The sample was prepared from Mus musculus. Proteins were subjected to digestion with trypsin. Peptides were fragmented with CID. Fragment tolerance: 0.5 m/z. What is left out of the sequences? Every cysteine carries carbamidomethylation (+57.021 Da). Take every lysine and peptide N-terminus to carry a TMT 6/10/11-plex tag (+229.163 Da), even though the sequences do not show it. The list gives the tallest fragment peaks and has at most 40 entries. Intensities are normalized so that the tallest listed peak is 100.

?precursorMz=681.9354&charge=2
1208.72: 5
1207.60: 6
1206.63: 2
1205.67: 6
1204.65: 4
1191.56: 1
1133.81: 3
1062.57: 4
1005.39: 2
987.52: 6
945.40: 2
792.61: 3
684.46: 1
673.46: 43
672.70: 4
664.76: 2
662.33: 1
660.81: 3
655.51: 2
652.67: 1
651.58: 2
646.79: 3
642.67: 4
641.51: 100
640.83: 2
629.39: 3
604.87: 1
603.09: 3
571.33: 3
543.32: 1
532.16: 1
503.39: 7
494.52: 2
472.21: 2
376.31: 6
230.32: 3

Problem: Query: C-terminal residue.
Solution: The residue is lysine (K).

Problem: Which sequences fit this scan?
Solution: AGNVIFRK
Probability correct: 0.99
Other possibilities: n/a

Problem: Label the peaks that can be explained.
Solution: [(376.31, "y1"), (472.21, "b3"), (503.39, "y6^2+"), (571.33, "b4"), (662.33, "y3-17"), (684.46, "b5"), (792.61, "y4"), (987.52, "b7"), (1062.57, "y7")]

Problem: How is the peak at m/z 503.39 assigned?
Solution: What appears at m/z 503.39 is y6^2+, namely the last 6 residues (NVIFRK), charge 2+.

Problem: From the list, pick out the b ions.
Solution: b3, b4, b5 and b7.

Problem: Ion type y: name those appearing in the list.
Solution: y1, y4, y6 and y7.

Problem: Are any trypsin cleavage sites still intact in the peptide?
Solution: Yes, 1: after R7.